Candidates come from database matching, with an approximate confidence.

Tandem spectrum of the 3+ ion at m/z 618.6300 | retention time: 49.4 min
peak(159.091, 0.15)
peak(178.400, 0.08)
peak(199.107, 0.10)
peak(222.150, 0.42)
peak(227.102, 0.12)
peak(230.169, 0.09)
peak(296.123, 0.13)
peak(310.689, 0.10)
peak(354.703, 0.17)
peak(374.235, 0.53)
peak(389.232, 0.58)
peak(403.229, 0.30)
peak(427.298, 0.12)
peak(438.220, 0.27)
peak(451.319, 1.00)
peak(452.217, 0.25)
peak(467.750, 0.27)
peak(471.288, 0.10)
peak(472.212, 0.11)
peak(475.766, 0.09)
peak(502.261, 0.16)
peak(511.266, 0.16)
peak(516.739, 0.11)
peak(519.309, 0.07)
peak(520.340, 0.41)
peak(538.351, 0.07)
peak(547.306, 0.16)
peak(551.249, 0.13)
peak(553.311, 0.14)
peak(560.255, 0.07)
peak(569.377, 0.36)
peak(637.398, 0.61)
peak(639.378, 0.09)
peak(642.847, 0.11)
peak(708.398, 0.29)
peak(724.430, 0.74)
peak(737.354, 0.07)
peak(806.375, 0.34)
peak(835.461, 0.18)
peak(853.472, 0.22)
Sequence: (tmtpro)-S(ph)PPAS(ph)PESWK(tmtpro)
Probability: 99%
Modifications: a TMTpro tag on the N-terminus, phosphorylation on S1, phosphorylation on S5 and a TMTpro tag on K10; Monoisotopic mass: 1852.8659 Da; Precursor error: +1.2 ppm; Explained intensity: 45%; Source protein: Chromosome alignment-maintaining phosphoprotein 1 (CHAMP1, Q96JM3); Residues: 382-391; Taxon: Homo sapiens; Measured neutral mass: 1852.868 Da; Order taken from the database: P2-A4
Ions assigned:
ion	m/z
y1	451.319
y2	637.398
y3	724.430
y4	853.472
y5++	475.766
b1	472.212
b4	737.354
y2-NH3++	310.689
y4-H2O	835.461
y9-H3PO4++	642.847
b2-H3PO4	471.288
b2-H2O	551.249
b4-H3PO4	639.378
b5-H3PO4	806.375
PE-CO internal	199.107
PE internal	227.102
W immonium	159.091

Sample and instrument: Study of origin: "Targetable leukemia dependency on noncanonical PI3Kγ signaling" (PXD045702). Taxonomy: Homo sapiens. Sample details: extract: phosphopeptide enrichment (Fe-NTA). Proteins were subjected to digestion with trypsin. Fragment spectra were generated by HCD and measured on Orbitrap Fusion Lumos.